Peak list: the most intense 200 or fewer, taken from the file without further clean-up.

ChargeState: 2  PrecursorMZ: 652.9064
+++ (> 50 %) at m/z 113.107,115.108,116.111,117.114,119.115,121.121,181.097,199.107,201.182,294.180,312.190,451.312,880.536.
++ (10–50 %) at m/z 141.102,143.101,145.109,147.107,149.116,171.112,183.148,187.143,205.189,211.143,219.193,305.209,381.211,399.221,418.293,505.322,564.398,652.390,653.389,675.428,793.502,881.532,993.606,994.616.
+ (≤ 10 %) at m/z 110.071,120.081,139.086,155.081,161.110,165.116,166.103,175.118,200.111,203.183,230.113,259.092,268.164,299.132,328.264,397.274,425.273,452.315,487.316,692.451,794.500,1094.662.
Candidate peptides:
  IPTISTQLK(itraq8), 0.99
Calculated monoisotopic mass: 1303.8018 Da
Mass error: -2.7 ppm
Share of listed intensity explained: 75%
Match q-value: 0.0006
Stretches of unproven order: I1-P2
Identified fragments: 113.107 is reporter ion | 115.108 is reporter ion | 116.111 is reporter ion | 117.114 is reporter ion | 119.115 is reporter ion | 121.121 is reporter ion | 171.112 is int(PT-CO) | 181.097 is int(PT-H2O) | 183.148 is a2 | 199.107 is int(PT) | 200.111 is int(PT) isotope | 211.143 is b2 | 230.113 is int(TQ) | 294.180 is b3-H2O | 305.209 is tag ion | 312.190 is b3 | 399.221 is int(PTIS) | 425.273 is b4 | 451.312 is y1 | 452.315 is y1 isotope | 564.398 is y2 | 675.428 is y3-NH3 | 692.451 is y3 | 793.502 is y4 | 794.500 is y4 isotope | 880.536 is y5 | 881.532 is y5 isotope | 993.606 is y6 | 994.616 is y6 isotope | 1094.662 is y7

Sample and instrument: The peptides come from proteins digested with trypsin. These spectra were measured on Q Exactive.